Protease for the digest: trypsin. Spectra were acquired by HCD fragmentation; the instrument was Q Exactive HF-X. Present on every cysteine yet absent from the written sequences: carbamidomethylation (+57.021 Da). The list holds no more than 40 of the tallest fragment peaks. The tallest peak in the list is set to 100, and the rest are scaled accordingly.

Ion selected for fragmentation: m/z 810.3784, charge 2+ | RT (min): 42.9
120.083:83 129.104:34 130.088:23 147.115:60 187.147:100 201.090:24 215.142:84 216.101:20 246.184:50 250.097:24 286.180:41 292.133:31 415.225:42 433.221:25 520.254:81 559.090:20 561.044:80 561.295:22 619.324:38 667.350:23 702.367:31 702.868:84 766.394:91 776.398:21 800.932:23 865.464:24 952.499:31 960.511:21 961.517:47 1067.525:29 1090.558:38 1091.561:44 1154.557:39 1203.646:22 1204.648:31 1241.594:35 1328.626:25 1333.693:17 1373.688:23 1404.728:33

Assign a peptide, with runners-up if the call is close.
SGFSSSDSVFVSGGSGR (99%)

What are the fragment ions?
y5 (433.221); y6 (520.254); y7 (619.324); y8 (766.394); y9 (865.464); y10 (952.499); y11 (1067.525); y12 (1154.557); y13 (1241.594); y14 (1328.626); b3 (292.133); imm(F) (120.083)

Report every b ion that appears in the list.
b3.

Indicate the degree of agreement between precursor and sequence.
Error +12.3 ppm vs. calculated m/z 810.3684.